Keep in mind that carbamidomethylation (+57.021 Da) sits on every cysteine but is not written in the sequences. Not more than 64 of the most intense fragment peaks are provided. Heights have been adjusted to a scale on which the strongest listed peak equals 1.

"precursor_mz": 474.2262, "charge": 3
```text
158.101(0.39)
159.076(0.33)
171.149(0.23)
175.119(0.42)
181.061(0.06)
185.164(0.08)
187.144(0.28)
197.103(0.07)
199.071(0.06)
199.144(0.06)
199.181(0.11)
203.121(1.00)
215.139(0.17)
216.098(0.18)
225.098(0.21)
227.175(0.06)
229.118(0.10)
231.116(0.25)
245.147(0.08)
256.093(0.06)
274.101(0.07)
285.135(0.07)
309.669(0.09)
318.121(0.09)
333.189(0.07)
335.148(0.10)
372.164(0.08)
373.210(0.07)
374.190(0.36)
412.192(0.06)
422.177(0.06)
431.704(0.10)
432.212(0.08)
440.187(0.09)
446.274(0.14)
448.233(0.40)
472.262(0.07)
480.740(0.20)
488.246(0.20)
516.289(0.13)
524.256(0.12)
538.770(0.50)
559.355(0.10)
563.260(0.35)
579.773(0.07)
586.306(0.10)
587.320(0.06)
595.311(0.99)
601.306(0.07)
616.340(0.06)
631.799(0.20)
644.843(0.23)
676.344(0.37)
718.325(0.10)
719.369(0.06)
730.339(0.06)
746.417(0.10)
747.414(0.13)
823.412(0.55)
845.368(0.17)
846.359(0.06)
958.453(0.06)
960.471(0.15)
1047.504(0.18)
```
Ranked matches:
1. SASQSHFIDLCR, confident
Modified residues: only the fixed ones; Formula: C59H93N19O20S; Theoretical neutral mass: 1419.6565 Da; Precursor error: +0.2 ppm; Share of listed intensity explained: 32%; Backbone bonds with an ion: 9 of 11; Protein match: site-specific DNA-methyltransferase (adenine-specific) (SPO1926, Q5LS45); Position in protein: 19-30; Protein's organism: Ruegeria pomeroyi; Measured neutral mass: 1419.657 Da; Residues whose order the peaks leave open: S1-A2, S3-Q4
Ions assigned:
159.08: b2
175.12: y1
318.12: y2-NH3
335.15: y2
372.16: internal SHF
440.19: internal SQSH
448.23: y3
480.74: y7 2+
524.26: y8 2+
563.26: y4
579.77: y9-NH3 2+
631.80: y10 2+
676.34: y5
823.41: y6
960.47: y7
1047.50: y8

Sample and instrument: The study covers Alteromonas macleodii and Ruegeria pomeroyi DSS-3. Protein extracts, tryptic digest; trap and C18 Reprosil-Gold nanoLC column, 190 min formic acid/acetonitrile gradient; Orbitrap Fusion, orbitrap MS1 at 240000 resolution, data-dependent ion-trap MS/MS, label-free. Sample conditions: strain: DSS-3; material: cells; medium: acetate. The enzyme used for digestion was trypsin. MS used: Orbitrap Fusion.